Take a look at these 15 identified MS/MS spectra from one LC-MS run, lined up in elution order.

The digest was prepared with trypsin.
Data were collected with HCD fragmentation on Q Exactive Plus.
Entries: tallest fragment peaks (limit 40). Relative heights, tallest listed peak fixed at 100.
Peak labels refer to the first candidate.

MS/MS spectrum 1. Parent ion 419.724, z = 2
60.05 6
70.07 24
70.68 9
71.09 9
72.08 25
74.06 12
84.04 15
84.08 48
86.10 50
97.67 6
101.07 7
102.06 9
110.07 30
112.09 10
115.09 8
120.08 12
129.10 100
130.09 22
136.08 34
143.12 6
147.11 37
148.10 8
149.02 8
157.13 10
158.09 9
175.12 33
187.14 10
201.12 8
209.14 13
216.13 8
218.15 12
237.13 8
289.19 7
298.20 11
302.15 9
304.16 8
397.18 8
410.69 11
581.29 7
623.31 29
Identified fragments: imm(P) 70.07, imm(V) 72.08, imm(T) 74.06, imm(K-NH3) 84.08, imm(H) 110.07, y1-H2O 129.10, y1-NH3 130.09, y1 147.11, y2-NH3 201.12, a2 209.14, y2 218.15, b2 237.13, y3 289.19, b6-H2O++ 302.15
First choice: HVDTPAAK (98%)
Order taken from the database: H1-V2, D3-P5

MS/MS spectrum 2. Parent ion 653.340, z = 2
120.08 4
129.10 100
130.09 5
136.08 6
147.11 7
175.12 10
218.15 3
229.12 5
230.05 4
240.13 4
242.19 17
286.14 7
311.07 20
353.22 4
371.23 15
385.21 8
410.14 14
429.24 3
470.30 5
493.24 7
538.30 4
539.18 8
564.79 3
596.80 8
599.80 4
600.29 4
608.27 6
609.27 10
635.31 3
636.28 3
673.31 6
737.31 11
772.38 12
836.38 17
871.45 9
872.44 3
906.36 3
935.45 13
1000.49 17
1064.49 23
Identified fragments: y1-H2O 129.10, y1-NH3 130.09, y1 147.11, y2 218.15, b2 242.19, b3-H2O 353.22, b3 371.23, y4-CH4SO 429.24, b4 470.30, y4 493.24, y10++ 596.80, y5 608.27, y6-CH4SO 673.31, y6 737.31, y7-CH4SO 772.38, y7 836.38, y8-CH4SO 871.45, y8 935.45, y9-CH4SO 1000.49, y9 1064.49
First choice: LKEVVEDM[Oxidation]QAK (99%)
Order taken from the database: M8-Q9

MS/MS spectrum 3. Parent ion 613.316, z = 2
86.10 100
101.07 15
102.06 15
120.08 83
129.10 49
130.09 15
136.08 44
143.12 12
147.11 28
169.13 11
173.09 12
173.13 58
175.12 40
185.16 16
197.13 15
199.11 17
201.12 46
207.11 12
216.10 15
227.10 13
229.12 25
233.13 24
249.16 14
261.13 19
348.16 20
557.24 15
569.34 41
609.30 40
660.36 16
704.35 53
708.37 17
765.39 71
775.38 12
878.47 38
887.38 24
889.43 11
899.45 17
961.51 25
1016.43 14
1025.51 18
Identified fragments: imm(L/I) 86.10, imm(Y) 136.08, a2 173.13, y1 175.12, b2 201.12, int(M[Oxidation]L-CO) 233.13, int(M[Oxidation]L) 261.13, b3 348.16, y5 609.30, y6 708.37, y7 765.39, y8 878.47, y9-CH4SO 961.51, y9 1025.51
First choice: TVM[Oxidation]LGVSYSPR (99%)
Order taken from the database: T1-V2, S7-P10

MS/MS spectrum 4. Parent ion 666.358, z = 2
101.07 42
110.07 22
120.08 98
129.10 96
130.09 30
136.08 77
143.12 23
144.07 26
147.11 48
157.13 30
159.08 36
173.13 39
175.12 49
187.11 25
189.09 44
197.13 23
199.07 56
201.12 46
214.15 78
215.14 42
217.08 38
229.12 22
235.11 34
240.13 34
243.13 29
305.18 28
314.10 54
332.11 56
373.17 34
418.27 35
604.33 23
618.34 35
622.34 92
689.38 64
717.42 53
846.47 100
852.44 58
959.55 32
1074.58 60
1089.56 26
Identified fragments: imm(Q) 101.07, b2 159.08, y1 175.12, b3-H2O 240.13, b4 373.17, y6 717.42, y7 846.47, y8 959.55, y9 1074.58
First choice: ASVDIETVQITR (90%)
Order taken from the database: A1-S2, T7-T11

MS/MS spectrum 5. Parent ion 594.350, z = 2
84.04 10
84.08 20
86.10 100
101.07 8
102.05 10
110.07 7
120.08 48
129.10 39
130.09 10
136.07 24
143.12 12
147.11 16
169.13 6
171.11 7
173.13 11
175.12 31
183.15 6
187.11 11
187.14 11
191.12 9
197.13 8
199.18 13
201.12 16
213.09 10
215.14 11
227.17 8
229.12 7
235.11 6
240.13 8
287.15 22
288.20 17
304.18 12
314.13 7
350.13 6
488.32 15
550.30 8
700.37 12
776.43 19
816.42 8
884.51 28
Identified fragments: imm(L/I) 86.10, imm(F) 120.08, int(SL-CO) 173.13, y1 175.12, int(LL-CO) 199.18, int(SL) 201.12, int(LL) 227.17, b2-NH3 287.15, y2 288.20, b2 304.18, y4 488.32, b6 700.37, y8 884.51
First choice: FRPIADSLLR (90%)
Order taken from the database: F1-R2, P3-D6, S7-L8

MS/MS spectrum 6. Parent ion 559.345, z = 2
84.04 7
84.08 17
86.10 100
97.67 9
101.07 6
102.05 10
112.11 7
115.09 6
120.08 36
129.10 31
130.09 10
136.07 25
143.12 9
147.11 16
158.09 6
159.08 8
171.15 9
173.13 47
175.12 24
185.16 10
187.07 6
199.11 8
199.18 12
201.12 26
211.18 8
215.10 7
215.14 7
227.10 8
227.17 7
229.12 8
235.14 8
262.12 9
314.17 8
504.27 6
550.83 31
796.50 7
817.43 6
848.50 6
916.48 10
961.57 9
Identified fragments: imm(L/I) 86.10, imm(F) 120.08, y1-NH3 158.09, y1 175.12, parent-NH3++ 550.83, b8 796.50, y8 848.50, y9 961.57
First choice: RLTLVGVGFR (90%)
Order taken from the database: T3-G8

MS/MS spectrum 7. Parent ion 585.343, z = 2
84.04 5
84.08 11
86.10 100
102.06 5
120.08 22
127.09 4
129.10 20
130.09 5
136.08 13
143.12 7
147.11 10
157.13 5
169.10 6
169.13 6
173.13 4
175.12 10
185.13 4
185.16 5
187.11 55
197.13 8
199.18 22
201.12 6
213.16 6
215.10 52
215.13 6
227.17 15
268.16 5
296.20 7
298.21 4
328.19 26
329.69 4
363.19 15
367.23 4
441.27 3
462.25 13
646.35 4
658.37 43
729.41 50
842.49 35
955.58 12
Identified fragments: imm(E-H2O) 84.04, imm(K-NH3) 84.08, imm(L/I) 86.10, imm(E) 102.06, y1-H2O 129.10, y1-NH3 130.09, y1 147.11, int(IA-CO) 157.13, int(AP) 169.10, int(PV-CO) 169.13, int(IA) 185.13, int(VI-CO) 185.16, a2 187.11, int(PV) 197.13, int(II-CO) 199.18, int(VI) 213.16, b2 215.10, int(II) 227.17, int(APV) 268.16, int(PVV) 296.20, int(IIA) 298.21, b3 328.19, y6++ 329.69, y3 363.19, int(APVV) 367.23, b4 441.27, y4 462.25, y6 658.37, y7 729.41, y8 842.49, y9 955.58
First choice: DVIIAPVVSEK (99%)
Order taken from the database: D1-V2, P6-V7, S9-E10

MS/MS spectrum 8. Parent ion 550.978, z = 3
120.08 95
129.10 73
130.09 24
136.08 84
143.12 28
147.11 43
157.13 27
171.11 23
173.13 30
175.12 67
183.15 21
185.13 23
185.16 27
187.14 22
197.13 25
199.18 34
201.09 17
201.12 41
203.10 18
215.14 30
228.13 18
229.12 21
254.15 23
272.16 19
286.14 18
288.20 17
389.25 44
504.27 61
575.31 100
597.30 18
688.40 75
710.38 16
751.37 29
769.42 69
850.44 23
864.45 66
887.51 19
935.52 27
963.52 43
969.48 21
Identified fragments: y1 175.12, a2 183.15, int(PGV) 254.15, y3 389.25, y4 504.27, y5 575.31, int(PVRDE) 597.30, y6 688.40, b6 710.38, y14++ 769.42, b8 864.45, a9 935.52, b9 963.52
First choice: IPVRDEPGVLADITR (99%)
Order taken from the database: P2-E6, P7-G8, I13-T14

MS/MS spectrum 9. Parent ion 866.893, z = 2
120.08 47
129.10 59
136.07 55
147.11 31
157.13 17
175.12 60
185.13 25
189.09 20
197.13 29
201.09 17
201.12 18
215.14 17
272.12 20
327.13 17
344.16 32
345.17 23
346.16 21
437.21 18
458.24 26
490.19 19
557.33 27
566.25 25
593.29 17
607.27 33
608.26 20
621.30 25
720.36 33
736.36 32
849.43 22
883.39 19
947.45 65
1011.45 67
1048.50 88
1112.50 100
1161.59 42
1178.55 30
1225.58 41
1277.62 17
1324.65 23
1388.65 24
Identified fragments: imm(F) 120.08, imm(Y) 136.07, y1 175.12, int(LT-H2O) 197.13, int(LT) 215.14, b4-H2O 327.13, y3 437.21, b5-H2O 490.19, y4 566.25, y6 736.36, y7 883.39, y9-CH4SO 947.45, y9 1011.45, y10-CH4SO 1048.50, y10 1112.50, y11-CH4SO 1161.59, y11 1225.58, y12-CH4SO 1324.65, y12 1388.65
First choice: AGDTYLTGAM[Oxidation]GIEFDR (99%)
Order taken from the database: A1-T4, G8-A9, G11-I12, F14-D15

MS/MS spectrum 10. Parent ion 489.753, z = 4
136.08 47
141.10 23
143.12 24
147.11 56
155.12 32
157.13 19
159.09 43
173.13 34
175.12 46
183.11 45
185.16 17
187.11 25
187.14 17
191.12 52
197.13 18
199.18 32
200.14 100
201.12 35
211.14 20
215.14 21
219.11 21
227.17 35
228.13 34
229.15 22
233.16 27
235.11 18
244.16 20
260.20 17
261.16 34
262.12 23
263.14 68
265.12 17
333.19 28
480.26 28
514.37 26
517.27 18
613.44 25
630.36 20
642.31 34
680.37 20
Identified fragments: y1 147.11, imm(W) 159.09, a2 200.14, b2 228.13, y2 333.19, y3 480.26, y11++ 642.31, y5 680.37
First choice: NLAFNLGGHTNHSIFWK (90%)
Order taken from the database: N1-L2, A3-L6, G7-H12, S13-I14

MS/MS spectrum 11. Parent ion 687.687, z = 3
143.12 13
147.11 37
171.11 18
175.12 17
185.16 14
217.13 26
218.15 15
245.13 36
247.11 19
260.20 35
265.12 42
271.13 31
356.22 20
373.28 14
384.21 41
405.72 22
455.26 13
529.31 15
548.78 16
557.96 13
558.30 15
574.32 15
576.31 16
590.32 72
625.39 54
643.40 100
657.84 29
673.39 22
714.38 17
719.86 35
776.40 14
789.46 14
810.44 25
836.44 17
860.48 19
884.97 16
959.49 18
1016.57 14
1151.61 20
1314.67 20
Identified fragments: y1 147.11, y2 218.15, a2 265.12, y7++ 405.72, y8++ 455.26, y16+++ 557.96, y16+++ isotope 558.30, y5 574.32, y12++ 576.31, y17+++ 590.32, y13++ 657.84, y6 673.39, y14++ 714.38, y7 810.44, y16++ 836.44, y17++ 884.97, y12 1151.61, y13 1314.67
First choice: EYPPFIYGGAGVHVNELAK (99%)
Order taken from the database: E1-Y2, P4-F5, G8-G11, N15-L17

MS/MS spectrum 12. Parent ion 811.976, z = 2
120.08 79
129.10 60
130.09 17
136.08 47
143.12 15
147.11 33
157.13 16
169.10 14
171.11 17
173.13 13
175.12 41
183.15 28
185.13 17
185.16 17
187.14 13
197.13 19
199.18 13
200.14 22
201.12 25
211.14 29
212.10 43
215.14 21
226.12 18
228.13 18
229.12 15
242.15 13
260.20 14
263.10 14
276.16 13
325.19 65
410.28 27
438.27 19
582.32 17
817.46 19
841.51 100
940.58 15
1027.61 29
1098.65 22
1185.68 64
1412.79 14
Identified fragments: y1-H2O 129.10, y1-NH3 130.09, y1 147.11, int(AI-CO) 157.13, int(IS-CO) 173.13, a2 183.15, int(AI) 185.13, int(LT-CO) 187.14, int(VP) 197.13, int(NI-CO) 200.14, int(IS) 201.12, b2 211.14, int(PN) 212.10, int(LT) 215.14, int(PQ) 226.12, int(NI) 228.13, int(QL) 242.15, y2 260.20, b3 325.19, a4 410.28, b4 438.27, int(PQLTAA) 582.32, y8 841.51, y9 940.58, y10 1027.61, y11 1098.65, y12 1185.68, y14 1412.79
First choice: LPNISASVPQLTAAIK (99%)
Order taken from the database: L1-P2, P9-A14

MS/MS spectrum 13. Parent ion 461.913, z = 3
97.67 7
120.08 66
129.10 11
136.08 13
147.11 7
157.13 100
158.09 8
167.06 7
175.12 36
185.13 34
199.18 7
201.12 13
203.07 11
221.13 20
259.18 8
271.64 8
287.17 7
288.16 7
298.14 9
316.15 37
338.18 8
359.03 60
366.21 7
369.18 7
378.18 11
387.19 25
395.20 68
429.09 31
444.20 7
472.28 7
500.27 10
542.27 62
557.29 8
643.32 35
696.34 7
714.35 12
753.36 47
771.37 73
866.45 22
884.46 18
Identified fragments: imm(F) 120.08, imm(Y) 136.08, a2 157.13, y1-NH3 158.09, y1 175.12, b2 185.13, int(LS) 201.12, int(SD) 203.07, y4++ 271.64, int(LSD-H2O) 298.14, int(LSD) 316.15, y2 338.18, b4-H2O 369.18, y3-NH3 378.18, b4 387.19, y3 395.20, a5 472.28, b5 500.27, y4 542.27, y5 643.32, y6-H2O 696.34, y6 714.35, y7-H2O 753.36, y7 771.37, y8-H2O 866.45, y8 884.46
First choice: ALSDILGATFGYR (99%)
Order taken from the database: A1-L2, S3-D4

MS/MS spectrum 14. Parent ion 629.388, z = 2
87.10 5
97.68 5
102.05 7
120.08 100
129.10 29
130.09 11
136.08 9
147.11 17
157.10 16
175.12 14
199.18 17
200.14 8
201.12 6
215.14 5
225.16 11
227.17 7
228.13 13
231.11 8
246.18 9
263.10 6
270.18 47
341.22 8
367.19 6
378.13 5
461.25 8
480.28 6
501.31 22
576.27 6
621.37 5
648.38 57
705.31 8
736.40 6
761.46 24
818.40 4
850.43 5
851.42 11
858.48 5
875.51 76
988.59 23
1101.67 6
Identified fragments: imm(F) 120.08, a2 129.10, b2 157.10, y1 175.12, int(LI-CO) 199.18, int(IN-CO) 200.14, int(LI) 227.17, int(IN) 228.13, b3 270.18, int(LIN) 341.22, b5-NH3 480.28, y5 501.31, y6 648.38, y7 761.46, y8-NH3 858.48, y8 875.51, y9 988.59, y10 1101.67
First choice: GVLINIFGGIVR (99%)
Order taken from the database: G1-V2, G8-V11

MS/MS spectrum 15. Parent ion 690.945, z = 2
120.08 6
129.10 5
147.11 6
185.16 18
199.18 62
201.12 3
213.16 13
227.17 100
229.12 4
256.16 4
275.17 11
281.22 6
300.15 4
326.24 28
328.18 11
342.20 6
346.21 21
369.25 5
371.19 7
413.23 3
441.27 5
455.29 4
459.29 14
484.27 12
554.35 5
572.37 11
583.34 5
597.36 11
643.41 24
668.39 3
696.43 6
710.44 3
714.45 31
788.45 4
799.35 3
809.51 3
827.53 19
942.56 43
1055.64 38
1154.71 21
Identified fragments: y1-H2O 129.10, y1 147.11, int(LV-CO) 185.16, a2 199.18, y2-NH3 201.12, int(LV) 213.16, b2 227.17, int(LD) 229.12, int(LAA) 256.16, y3 275.17, int(DLA) 300.15, b3 326.24, int(VLD) 328.18, int(LDL) 342.20, y4 346.21, int(LAAL) 369.25, int(DLAA) 371.19, int(LVLD) 441.27, y5 459.29, b5 554.35, y6 572.37, y7 643.41, y8 714.45, b8 809.51, y9 827.53, y10 942.56, y11 1055.64, y12 1154.71
First choice: LLVLDLAALIAGAK (99%)
Order taken from the database: G12-A13